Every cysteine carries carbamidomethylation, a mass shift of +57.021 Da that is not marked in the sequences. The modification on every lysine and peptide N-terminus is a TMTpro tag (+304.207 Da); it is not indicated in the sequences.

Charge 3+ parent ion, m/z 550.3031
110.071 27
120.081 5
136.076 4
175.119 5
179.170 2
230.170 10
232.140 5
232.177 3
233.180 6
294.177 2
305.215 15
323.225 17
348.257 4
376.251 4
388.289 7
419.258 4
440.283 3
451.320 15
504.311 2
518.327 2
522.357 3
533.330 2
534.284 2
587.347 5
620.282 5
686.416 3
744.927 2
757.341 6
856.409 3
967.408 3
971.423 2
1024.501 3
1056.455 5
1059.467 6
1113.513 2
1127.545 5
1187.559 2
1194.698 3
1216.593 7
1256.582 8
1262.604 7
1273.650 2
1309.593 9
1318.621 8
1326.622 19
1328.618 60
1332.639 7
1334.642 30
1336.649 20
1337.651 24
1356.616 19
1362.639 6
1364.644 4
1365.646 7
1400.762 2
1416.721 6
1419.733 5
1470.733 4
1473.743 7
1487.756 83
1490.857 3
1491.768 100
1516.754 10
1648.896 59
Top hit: none found

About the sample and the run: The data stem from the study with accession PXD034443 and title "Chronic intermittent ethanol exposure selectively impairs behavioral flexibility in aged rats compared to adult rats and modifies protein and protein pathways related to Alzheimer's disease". Species: Rattus norvegicus. Experimental condition: material: hippocampus; time: aged (70 weeks old at start); tmt mix: ethanol gavage and water gavage rats; fraction: 24. Proteolysis was carried out with trypsin. Instrument | Q Exactive HF.